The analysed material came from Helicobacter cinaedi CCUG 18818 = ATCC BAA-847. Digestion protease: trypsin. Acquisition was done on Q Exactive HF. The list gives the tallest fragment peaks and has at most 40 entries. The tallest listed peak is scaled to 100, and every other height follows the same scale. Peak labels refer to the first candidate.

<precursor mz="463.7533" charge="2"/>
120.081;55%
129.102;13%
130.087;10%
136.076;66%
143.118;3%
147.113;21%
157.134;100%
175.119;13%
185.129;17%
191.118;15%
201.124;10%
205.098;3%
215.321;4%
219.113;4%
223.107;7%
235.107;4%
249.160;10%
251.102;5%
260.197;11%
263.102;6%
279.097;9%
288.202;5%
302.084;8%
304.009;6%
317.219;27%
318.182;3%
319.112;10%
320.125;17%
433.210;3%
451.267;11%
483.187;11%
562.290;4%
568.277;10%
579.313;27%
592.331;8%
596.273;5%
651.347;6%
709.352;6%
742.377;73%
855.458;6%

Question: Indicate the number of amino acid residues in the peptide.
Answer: Number of residues: 8.

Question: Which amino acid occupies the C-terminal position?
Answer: The residue is lysine (K).

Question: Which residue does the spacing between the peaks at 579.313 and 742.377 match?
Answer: They sit 163.064 apart, and that matches tyrosine (Y) (residue mass 163.063).

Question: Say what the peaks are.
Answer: y1 +K 147.113; y2 +L 260.197; y3 +G 317.219; y5 +DF 579.313; y6 +Y 742.377; y7 +L 855.458; b2 +AL 185.129; y1-H2O 129.102; y1-NH3 130.087; y5-NH3 562.290; a2 157.134; internal FG 205.098; internal DF-CO 235.107; internal YD-CO 251.102; internal DF 263.102; internal YD 279.097; internal FGL 318.182; internal DFG 320.125; internal DFGL 433.210; internal YDFG 483.187; imm(F) 120.081; imm(Y) 136.076

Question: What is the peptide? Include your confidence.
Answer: ALYDFGLK
Estimated confidence: confident, 99%
Also possible: none

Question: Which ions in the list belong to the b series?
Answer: b2.